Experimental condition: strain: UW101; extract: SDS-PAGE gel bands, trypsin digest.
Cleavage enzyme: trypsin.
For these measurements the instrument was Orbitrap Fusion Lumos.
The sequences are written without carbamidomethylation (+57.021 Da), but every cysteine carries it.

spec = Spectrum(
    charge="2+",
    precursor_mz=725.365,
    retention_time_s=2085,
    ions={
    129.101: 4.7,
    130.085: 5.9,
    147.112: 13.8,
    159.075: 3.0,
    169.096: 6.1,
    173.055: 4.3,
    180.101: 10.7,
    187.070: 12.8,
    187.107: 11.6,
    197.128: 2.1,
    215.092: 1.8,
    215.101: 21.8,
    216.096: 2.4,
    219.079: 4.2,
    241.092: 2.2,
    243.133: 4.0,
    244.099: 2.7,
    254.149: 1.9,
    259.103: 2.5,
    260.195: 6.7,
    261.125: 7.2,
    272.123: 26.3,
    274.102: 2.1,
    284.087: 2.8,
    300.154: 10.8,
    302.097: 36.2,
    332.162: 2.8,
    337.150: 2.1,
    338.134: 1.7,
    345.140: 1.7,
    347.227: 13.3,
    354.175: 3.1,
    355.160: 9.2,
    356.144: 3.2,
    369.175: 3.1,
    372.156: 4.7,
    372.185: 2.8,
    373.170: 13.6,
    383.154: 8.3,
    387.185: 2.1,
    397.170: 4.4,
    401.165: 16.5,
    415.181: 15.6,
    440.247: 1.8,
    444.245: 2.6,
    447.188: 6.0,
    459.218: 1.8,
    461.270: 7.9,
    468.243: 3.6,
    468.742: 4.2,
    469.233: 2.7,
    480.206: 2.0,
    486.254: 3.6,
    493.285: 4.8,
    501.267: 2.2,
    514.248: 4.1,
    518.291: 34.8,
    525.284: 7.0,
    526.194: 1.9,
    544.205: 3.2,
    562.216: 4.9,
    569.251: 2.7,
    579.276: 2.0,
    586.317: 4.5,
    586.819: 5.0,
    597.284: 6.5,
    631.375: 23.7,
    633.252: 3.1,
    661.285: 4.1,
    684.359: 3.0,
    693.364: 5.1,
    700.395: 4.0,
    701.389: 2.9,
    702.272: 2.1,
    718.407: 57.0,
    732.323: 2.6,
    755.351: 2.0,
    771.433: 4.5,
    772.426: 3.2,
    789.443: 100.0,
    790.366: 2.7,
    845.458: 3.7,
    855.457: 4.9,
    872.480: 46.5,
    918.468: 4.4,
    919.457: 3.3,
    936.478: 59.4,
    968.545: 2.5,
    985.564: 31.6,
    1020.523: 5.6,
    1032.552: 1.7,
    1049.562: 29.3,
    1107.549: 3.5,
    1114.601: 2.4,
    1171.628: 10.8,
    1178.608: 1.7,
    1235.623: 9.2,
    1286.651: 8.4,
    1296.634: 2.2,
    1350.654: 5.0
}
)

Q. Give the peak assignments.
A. 789.443 = y(8) | 936.478 = y(9) | 718.407 = y(7) | 872.480 = y(9)-CH4SO | 302.097 = int(DGE) | 518.291 = y(5) | 985.564 = y(10)-CH4SO | 1049.562 = y(10) | 272.123 = b(3) | 631.375 = y(6) | 215.101 = b(2) | 401.165 = b(4) | 415.181 = int(DGEL) | 147.112 = y(1) | 373.170 = a(4) | 347.227 = y(3) | 187.070 = int(GE) | 187.107 = a(2) | 300.154 = int(GEL) | 1171.628 = y(12)-CH4SO | 1235.623 = y(12) | 1286.651 = y(13)-CH4SO | 383.154 = b(4)-H2O | 461.270 = y(4) | 261.125 = int(LM[+15.9949]) | 525.284 = y(10)++ | 260.195 = y(2) | 597.284 = b(6)-CH4SO | 447.188 = int(GELM[+15.9949]) | 130.085 = y(1)-NH3 | 693.364 = precursor-CH4SO++ | 1350.654 = y(13) | 493.285 = y(10)-CH4SO++ | 129.101 = y(1)-H2O | 771.433 = y(8)-H2O | 918.468 = y(9)-H2O | 173.055 = int(DG) | 219.079 = int(M[+15.9949]A) | 468.742 = y(9)++ | 661.285 = b(6) | 514.248 = b(5) | 243.133 = int(EL) | 700.395 = y(7)-H2O | 486.254 = a(5) | 919.457 = y(9)-NH3 | 159.075 = int(AS) | 284.087 = int(DGE-H2O) | 372.185 = int(SLGN) | 332.162 = int(LM[+15.9949]A) | 444.245 = y(4)-NH3 | 732.323 = b(7) | 259.103 = int(GNS) | 1114.601 = y(11)-CH4SO | 501.267 = y(5)-NH3 | 241.092 = int(GNS-H2O) | 755.351 = b(8)-CH4SO | 1178.608 = y(11)

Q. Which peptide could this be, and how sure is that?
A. VDGELM[+15.9949]ASLGNSIK, confident

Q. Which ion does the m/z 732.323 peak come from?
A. You are looking at b(7) at m/z 732.323, which corresponds to the first 7 residues (VDGELMA), charge 1+.

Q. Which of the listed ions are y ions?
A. y1, y2, y3, y4, y5, y6, y7, y8, y9, y10, y11, y12 and y13.

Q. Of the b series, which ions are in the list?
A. b2, b3, b4, b5, b6 and b7.